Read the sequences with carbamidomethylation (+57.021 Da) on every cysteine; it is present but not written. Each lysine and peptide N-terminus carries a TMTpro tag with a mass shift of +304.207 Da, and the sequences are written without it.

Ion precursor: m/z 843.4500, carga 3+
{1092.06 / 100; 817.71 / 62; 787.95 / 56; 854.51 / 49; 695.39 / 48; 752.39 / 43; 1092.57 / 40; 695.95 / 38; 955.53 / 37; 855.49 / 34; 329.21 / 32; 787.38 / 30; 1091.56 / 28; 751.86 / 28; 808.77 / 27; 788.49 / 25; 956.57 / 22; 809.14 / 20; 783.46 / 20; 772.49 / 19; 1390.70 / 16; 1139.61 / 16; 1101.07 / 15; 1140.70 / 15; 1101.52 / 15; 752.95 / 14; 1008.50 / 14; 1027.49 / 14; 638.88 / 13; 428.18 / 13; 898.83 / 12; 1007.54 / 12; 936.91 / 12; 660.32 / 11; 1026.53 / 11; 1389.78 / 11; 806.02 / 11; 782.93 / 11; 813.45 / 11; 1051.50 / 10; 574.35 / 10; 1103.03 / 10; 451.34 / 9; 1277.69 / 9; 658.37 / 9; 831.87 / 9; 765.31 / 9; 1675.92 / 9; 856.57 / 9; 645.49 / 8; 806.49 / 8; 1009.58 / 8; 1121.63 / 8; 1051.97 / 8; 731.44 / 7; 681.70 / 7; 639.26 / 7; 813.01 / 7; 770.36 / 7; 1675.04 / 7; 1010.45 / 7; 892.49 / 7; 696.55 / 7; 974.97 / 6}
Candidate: IGVASCDPDGILATPVETVPGR 99%
Mods: only the fixed ones
Elemental formula: C103[13C]7H183N27[15N]2O36S
Monoisotopic mass: 2527.3277 Da
Error: +0.2 ppm
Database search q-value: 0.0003
Protein match: Putative pre-16S rRNA nuclease (KY5_1282c, A0A291Q3G0)
Measured neutral mass: 2527.328 Da
Annotation:
{1092.06 / 100 "?"; 817.71 / 62 "?"; 787.95 / 56 "?"; 854.51 / 49 "y8"; 695.39 / 48 "b11^2"; 752.39 / 43 "b12^2"; 1092.57 / 40 "?"; 695.95 / 38 "?"; 955.53 / 37 "y9"; 855.49 / 34 "y8 isotope"; 329.21 / 32 "y3"; 787.38 / 30 "b13^2"; 1091.56 / 28 "b19-H2O^2"; 751.86 / 28 "?"; 808.77 / 27 "?"; 788.49 / 25 "?"; 956.57 / 22 "y9 isotope"; 809.14 / 20 "?"; 783.46 / 20 "?"; 772.49 / 19 "?"; 1390.70 / 16 "?"; 1139.61 / 16 "y11"; 1101.07 / 15 "b19^2"; 1140.70 / 15 "?"; 1101.52 / 15 "?"; 752.95 / 14 "?"; 1008.50 / 14 "y10-H2O"; 1027.49 / 14 "y20^2"; 638.88 / 13 "b10^2"; 428.18 / 13 "y4"; 898.83 / 12 "y17^2"; 1007.54 / 12 "b7"; 936.91 / 12 "?"; 660.32 / 11 "?"; 1026.53 / 11 "y10"; 1389.78 / 11 "b11"; 806.02 / 11 "?"; 782.93 / 11 "?"; 813.45 / 11 "?"; 1051.50 / 10 "b18^2"; 574.35 / 10 "b3"; 1103.03 / 10 "?"; 451.34 / 9 "?"; 1277.69 / 9 "?"; 658.37 / 9 "y6"; 831.87 / 9 "?"; 765.31 / 9 "?"; 1675.92 / 9 "b14 isotope"; 856.57 / 9 "?"; 645.49 / 8 "b4"; 806.49 / 8 "?"; 1009.58 / 8 "?"; 1121.63 / 8 "y11-H2O"; 1051.97 / 8 "?"; 731.44 / 7 "?"; 681.70 / 7 "?"; 639.26 / 7 "?"; 813.01 / 7 "?"; 770.36 / 7 "?"; 1675.04 / 7 "b14"; 1010.45 / 7 "?"; 892.49 / 7 "b6"; 696.55 / 7 "?"; 974.97 / 6 "?"}

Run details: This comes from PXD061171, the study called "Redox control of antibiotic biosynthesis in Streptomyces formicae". The sample was taken from Streptomyces formicae. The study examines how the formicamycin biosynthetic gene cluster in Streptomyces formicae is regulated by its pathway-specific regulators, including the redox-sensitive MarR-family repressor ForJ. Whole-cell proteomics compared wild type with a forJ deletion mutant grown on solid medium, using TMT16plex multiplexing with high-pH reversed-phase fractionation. Recorded for this sample: material: whole-cell biomass; medium: SFM agar; time: 5 days growth. Digested with trypsin. The mass spectrometer used was Orbitrap Eclipse, with CID as the fragmentation method. Fragment tolerance: 0.5 m/z.